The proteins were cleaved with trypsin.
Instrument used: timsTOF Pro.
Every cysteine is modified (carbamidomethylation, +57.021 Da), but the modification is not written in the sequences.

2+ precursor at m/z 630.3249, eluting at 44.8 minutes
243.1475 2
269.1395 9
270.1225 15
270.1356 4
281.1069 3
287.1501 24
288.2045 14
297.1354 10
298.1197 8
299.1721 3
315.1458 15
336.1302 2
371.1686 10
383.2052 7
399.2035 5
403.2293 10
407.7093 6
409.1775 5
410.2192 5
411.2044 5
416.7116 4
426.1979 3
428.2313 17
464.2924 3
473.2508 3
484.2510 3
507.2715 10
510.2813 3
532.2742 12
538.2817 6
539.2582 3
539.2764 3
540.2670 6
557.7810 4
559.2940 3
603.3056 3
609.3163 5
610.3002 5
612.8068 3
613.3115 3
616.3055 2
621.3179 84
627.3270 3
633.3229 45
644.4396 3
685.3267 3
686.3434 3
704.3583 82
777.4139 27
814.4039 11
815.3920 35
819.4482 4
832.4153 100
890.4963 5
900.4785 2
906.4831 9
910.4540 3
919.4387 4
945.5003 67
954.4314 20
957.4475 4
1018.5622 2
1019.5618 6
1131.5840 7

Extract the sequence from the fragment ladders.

The precursor m/z of 630.3249 at charge 2+ translates to a neutral mass of 1258.635 Da.

From the C-terminus, the y series, with water plus one proton (19.018) as its origin:
y2 288.2045: +269.1867 = maybe L/I + R; order not shown
y3 403.2293: +115.0248 = D
y4 532.2742: +129.0449 = E
y5 633.3229: +101.0487 = T
y6 704.3583: +71.0354 = A
y7 832.4153: +128.0570 = Q
y8 945.5003: +113.0850 = L/I
y9 1131.5840: +186.0837 = W
Last y ion to whole peptide (MH+): 128.06 = Q

Take a proton (1.007) as the start and read the b series from the N-terminus:
b2 315.1458: +314.1385 = maybe Q + W; order not shown
b3 428.2313: +113.0855 = L/I
b5 627.3270: +199.0957 = maybe A + Q; order not shown

Partial sequence: QWLQATED(269.1867 Da). I and L are not distinguished.

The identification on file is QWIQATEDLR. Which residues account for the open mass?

269.1867: LR, 269.185 by calculation
Calculated mass 1258.631 Da; observed 1258.635 Da.

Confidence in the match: high
Fragment annotation: 832.4153 is y7 | 621.3179 is p-18(2+) | 704.3583 is y6 | 945.5003 is y8 | 633.3229 is y5 | 815.3920 is y7-17 | 287.1501 is a2 | 954.4314 is b8-18 | 428.2313 is b3 | 315.1458 is b2 | 288.2045 is y2 | 532.2742 is y4 | 814.4039 is y7-18 | 403.2293 is y3 | 297.1354 is b2-18 | 298.1197 is b2-17 | 1131.5840 is y9 | 538.2817 is b4-18 | 407.7093 is y7-18(2+) | 410.2192 is b3-18 | 609.3163 is b5-18 | 411.2044 is b3-17 | 610.3002 is b5-17 | 557.7810 is y9-17(2+) | 416.7116 is y7(2+) | 473.2508 is y8(2+) | 539.2582 is b4-17 | 686.3434 is y6-18 | 627.3270 is b5